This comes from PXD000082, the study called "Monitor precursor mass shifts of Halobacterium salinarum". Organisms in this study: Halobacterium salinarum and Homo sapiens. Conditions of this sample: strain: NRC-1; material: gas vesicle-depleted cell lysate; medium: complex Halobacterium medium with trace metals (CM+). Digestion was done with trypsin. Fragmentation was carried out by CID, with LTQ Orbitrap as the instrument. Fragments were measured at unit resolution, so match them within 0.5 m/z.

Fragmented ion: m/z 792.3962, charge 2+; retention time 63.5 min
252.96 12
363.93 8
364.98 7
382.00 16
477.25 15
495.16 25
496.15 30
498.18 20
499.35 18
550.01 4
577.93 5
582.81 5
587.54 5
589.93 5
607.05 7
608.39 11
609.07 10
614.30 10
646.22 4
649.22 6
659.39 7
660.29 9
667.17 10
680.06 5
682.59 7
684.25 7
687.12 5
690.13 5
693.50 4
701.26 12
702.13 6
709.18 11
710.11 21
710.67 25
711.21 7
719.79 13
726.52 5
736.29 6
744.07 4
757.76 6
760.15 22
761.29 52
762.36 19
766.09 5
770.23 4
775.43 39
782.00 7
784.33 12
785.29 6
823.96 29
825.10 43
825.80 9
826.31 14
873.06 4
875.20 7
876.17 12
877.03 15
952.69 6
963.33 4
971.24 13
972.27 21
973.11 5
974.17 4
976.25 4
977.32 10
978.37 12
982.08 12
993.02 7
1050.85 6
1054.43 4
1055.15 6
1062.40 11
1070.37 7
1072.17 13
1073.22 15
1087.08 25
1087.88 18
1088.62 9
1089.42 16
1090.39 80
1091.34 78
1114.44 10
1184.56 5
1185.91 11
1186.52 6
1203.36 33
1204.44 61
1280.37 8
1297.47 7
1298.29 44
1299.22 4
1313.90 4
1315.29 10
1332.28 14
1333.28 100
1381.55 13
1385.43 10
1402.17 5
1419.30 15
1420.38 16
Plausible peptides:
#1 SLSPIDFDTIIESF: strong
Calculated monoisotopic mass: 1582.7767 Da
Mass error: +0.8 ppm
Intensity explained: 11%
Backbone bonds with an ion: 8 of 13
Precursor neutral mass: 1582.778 Da
Cleavage: one end was not made by the enzyme
Order not shown by the fragments: S1-I5, S13-F14
Explained peaks: y2 at 252.96; y3-H2O at 363.93; y3 at 382.00; y4 at 495.16; b5 at 498.18; y6 at 709.18; b7 at 760.15; b8 at 875.20; y8 at 971.24; b9 at 976.25; b10 at 1089.42; b11-H2O at 1184.56